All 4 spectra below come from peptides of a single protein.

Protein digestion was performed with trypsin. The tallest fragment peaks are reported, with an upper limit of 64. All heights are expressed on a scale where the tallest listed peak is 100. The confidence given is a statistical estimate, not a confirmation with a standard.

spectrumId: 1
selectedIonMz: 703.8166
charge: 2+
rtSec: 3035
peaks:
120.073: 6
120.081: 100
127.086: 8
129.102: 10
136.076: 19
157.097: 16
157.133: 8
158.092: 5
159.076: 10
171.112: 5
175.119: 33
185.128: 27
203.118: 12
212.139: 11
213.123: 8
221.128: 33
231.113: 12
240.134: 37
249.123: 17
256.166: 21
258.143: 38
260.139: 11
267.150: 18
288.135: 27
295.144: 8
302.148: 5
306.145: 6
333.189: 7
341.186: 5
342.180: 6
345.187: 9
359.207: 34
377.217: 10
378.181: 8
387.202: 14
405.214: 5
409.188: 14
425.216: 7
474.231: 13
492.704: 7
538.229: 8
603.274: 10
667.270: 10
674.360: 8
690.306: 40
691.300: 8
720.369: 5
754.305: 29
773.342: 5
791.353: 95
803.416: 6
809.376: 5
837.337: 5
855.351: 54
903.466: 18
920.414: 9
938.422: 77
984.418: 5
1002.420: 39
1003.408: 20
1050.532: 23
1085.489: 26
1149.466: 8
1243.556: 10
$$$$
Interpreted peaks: 120.081 imm(F), 129.102 a2+, 157.097 b2+, 158.092 y1-NH3+, 175.119 y1+, 240.134 b3-H2O+, 258.143 b3+, 288.135 internal GTF-H2O, 306.145 internal GTF, 345.187 y3-CH4SO+, 377.217 a4+, 387.202 b4-H2O+, 405.214 b4+, 409.188 y3+, 474.231 y4-CH4SO+, 492.704 y8-H2O++, 538.229 y4+, 603.274 y5-CH4SO+, 667.270 y5+, 690.306 y6-CH4SO+, 754.305 y6+, 791.353 y7-CH4SO+, 837.337 y7-H2O+, 855.351 y7+, 938.422 y8-CH4SO+, 984.418 y8-H2O+, 1002.420 y8+, 1085.489 b10+, 1243.556 y11-CH4SO+
Leading candidate: VGTFFTSEESM[Oxidation]R
Match confidence: firm, 99%
Runners-up: none in contention
Another precursor seems to contribute: IAAVFTQGQSNIR, charge 2, m/z 702.88; its peaks: 185.128 b2+, 256.166 b3+, 674.360 y6+, 903.466 y8+, 1050.532 y9+

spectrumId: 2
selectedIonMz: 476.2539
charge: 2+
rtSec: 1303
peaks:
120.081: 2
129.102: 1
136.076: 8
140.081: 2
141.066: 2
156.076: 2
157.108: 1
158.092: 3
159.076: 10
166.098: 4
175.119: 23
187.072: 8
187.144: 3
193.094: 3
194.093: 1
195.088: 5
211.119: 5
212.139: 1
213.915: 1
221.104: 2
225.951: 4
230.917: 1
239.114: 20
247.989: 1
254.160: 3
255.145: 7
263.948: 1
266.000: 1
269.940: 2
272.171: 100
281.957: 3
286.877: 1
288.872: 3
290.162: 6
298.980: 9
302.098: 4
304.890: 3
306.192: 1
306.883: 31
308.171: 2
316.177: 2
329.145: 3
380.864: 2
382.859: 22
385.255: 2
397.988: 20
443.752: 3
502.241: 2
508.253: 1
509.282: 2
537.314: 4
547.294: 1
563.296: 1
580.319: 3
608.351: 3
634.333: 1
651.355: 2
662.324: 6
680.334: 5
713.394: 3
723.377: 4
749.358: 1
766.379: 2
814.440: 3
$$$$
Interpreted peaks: 157.108 y1-H2O+, 158.092 y1-NH3+, 175.119 y1+, 211.119 a2+, 221.104 b2-H2O+, 239.114 b2+, 254.160 y2-H2O+, 255.145 y2-NH3+, 272.171 y2+, 329.145 internal GGVD, 547.294 b6-H2O+, 662.324 b7-H2O+, 680.334 b7+, 713.394 y7+, 814.440 y8+
Leading candidate: HTLGGVDPR
Match confidence: firm, 98%
Runners-up: none in contention

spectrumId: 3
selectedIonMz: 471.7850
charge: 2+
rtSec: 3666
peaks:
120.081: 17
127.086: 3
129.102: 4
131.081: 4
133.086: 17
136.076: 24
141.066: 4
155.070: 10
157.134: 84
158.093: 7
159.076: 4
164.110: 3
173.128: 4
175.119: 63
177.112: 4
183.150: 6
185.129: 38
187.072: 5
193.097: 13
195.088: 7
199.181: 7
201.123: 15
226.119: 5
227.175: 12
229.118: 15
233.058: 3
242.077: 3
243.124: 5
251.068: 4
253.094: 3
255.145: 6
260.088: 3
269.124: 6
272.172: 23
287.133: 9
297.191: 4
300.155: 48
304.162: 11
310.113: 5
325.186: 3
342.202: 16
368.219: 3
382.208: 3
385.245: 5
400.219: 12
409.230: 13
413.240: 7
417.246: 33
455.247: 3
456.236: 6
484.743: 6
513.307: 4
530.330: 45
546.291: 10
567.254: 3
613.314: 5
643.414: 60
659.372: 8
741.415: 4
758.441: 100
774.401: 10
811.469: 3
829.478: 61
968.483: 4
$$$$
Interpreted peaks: 157.134 a2+, 158.093 y1-NH3+, 159.076 internal AD-CO, 175.119 y1+, 185.129 b2+, 187.072 internal AD, 199.181 internal LL-CO, 201.123 internal DL-CO, 227.175 internal LL, 229.118 internal DL, 287.133 y2-NH3+, 300.155 b3+, 304.162 y2+, 342.202 internal DLL, 385.245 a4+, 400.219 y3-NH3+, 413.240 b4+, 417.246 y3+, 513.307 y4-NH3+, 530.330 y4+, 643.414 y5+, 741.415 y6-NH3+, 758.441 y6+, 811.469 y7-H2O+, 829.478 y7+
Leading candidate: LADLLLER
Match confidence: firm, 99%
Runners-up: none in contention

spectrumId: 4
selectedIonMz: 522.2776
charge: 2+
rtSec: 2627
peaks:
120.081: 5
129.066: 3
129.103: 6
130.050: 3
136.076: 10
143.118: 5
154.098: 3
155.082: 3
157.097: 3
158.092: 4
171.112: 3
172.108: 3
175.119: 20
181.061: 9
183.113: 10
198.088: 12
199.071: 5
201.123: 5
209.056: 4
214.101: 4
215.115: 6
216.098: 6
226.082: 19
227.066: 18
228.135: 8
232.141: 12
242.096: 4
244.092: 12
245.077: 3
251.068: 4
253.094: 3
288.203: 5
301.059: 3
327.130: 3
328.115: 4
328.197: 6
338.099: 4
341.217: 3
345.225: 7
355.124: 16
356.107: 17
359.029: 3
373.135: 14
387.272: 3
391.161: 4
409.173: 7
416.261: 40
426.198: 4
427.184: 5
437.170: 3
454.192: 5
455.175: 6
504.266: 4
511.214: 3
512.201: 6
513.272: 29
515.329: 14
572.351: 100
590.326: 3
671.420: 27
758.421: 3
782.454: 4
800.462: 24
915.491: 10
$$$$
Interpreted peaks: 129.103 internal VG-CO, 143.118 internal VA-CO, 157.097 internal VG, 158.092 y1-NH3+, 171.112 internal VA, 175.119 y1+, 215.115 y2-NH3+, 216.098 a2+, 226.082 b2-H2O+, 227.066 b2-NH3+, 228.135 internal GVA, 232.141 y2+, 244.092 b2+, 245.077 internal DE, 328.197 y3-NH3+, 341.217 internal GVAL, 345.225 y3+, 355.124 b3-H2O+, 356.107 b3-NH3+, 373.135 b3+, 416.261 y4+, 454.192 b4-H2O+, 455.175 b4-NH3+, 511.214 b5-H2O+, 512.201 b5-NH3+, 513.272 prec-H2O++, 515.329 y5+, 572.351 y6+, 671.420 y7+, 782.454 y8-H2O+, 800.462 y8+, 915.491 y9+
Leading candidate: QDEVGVALGR
Match confidence: firm, 99%
Runners-up: none in contention

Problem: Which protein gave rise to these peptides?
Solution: Delta-1-pyrroline-5-carboxylate synthase (PTSG_08123, F2UI23, Salpingoeca rosetta).

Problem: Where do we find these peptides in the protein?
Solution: QDEVGVALGR (52-61), HTLGGVDPR (114-122), VGTFFTSEESMR (306-317), LADLLLER (349-356).

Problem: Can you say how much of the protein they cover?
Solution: In residues: 39 of 755, or 5%.